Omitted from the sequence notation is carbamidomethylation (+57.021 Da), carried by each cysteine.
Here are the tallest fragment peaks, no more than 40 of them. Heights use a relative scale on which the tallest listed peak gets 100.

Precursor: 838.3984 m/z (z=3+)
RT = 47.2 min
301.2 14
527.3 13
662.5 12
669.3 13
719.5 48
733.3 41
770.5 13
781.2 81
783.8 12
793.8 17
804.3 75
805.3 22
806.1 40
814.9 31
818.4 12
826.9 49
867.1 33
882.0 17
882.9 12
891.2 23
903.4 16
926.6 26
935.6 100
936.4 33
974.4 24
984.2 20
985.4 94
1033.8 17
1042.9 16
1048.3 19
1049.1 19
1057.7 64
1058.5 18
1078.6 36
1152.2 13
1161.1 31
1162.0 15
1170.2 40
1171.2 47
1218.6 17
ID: ATGEADVHFETHEDAVAAMLKDR
Estimated probability: 0.99
PTMs: none
Monoisotopic mass: 2512.1653 Da
Precursor error: +3.2 ppm
Intensity explained: 67%
Cleavages seen: 14 of 22
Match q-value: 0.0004
Precursor neutral mass: 2512.173 Da
Order not shown by the fragments: G3-A5, E10-H12, E13-D14, A18-L20, K21-D22
Identified fragments:
669.3  y12-H2O²⁺
733.3  y6
770.5  b14²⁺
781.2  b8
793.8  y14²⁺
804.3  y7
805.3  y7 iso1
806.1  b15²⁺
814.9  y22³⁺
867.1  y15²⁺
882.0  b17-H2O²⁺
891.2  b17²⁺
903.4  y8
926.6  b18²⁺ or y16-H2O²⁺
935.6  y16²⁺
974.4  y9
985.4  y17²⁺
1042.9  y18²⁺
1048.3  b20²⁺
1161.1  b22-H2O²⁺
1170.2  b22²⁺
1171.2  y21²⁺
1218.6  y11

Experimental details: Organism of origin: Homo sapiens. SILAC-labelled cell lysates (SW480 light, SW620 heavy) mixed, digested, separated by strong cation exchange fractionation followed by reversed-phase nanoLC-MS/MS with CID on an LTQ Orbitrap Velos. Proteins were subjected to digestion with trypsin. Tandem mass spectra were obtained on LTQ Orbitrap Velos. Fragments were measured at unit resolution, so match them within 0.5 m/z.